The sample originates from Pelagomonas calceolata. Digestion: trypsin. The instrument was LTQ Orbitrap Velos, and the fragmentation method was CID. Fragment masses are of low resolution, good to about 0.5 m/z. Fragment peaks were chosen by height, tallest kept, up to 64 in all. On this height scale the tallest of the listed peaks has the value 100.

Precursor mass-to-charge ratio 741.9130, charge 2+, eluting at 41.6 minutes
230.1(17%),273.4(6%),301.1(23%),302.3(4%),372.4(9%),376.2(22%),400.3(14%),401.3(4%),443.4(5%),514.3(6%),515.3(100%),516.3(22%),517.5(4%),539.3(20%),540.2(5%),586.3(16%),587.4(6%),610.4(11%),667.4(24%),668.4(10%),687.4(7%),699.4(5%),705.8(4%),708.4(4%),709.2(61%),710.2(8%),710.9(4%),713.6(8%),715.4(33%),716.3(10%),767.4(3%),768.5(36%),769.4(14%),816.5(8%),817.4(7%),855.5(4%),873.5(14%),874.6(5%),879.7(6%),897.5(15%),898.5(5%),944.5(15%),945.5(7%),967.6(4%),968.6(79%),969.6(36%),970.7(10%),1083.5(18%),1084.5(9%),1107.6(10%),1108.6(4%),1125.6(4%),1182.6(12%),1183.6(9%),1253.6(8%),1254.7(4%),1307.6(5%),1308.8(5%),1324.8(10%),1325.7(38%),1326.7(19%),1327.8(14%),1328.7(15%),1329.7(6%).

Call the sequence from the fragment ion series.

Precursor record: m/z 741.9130 | charge 2+ | neutral mass 1481.811 Da.

We read the y series from the C-terminus, starting from water plus a proton (19.018):
y1 376.2: +357.2 = K(+229.16)
y2 539.3: +163.1 = Y
y3 610.4: +71.1 = A
y4 667.4: +57.0 = G
y5 768.5: +101.1 = T
y6 897.5: +129.0 = E
y7 968.6: +71.1 = A
y8 1083.5: +114.9 = D
y9 1182.6: +99.1 = V
MH+ - last y ion: 300.2 = A with the terminal +229.16

b series, read from the N-terminus, starting from a proton (1.007):
b1 301.1: +300.1 = A with the terminal +229.16
b2 400.3: +99.2 = V
b3 515.3: +115.0 = D
b4 586.3: +71.0 = A
b5 715.4: +129.1 = E
b6 816.5: +101.1 = T
b7 873.5: +57.0 = G
b8 944.5: +71.0 = A
b9 1107.6: +163.1 = Y
Delta (MH+ - H2O - last b): 357.2 = K(+229.16)

The match is the peptide [TMT6plex]-AVDAETGAYK[TMT6plex]. Its calculated mass is 1481.813 Da.

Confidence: confident, 99%
Fragment annotation:
ion	m/z
b3	515.3
y7	968.6
y7 M+1	969.6
y5	768.5
b5	715.4
y4	667.4
b1	301.1
y1	376.2
b3 M+1	516.3
y2	539.3
y8	1083.5
b4	586.3
b8	944.5
y6	897.5
b2	400.3
b7	873.5
y5 M+1	769.4
y9	1182.6
y3	610.4
y4 M+1	668.4
b9	1107.6
b5 M+1	716.3
y9 M+1	1183.6
y8 M+1	1084.5
a2	372.4
b6	816.5
a5	687.4
b8 M+1	945.5
b4 M+1	587.4
y6 M+1	898.5
y2 M+1	540.2
b7 M+1	874.6
b7-H2O	855.5
b2 M+1	401.3
b9 M+1	1108.6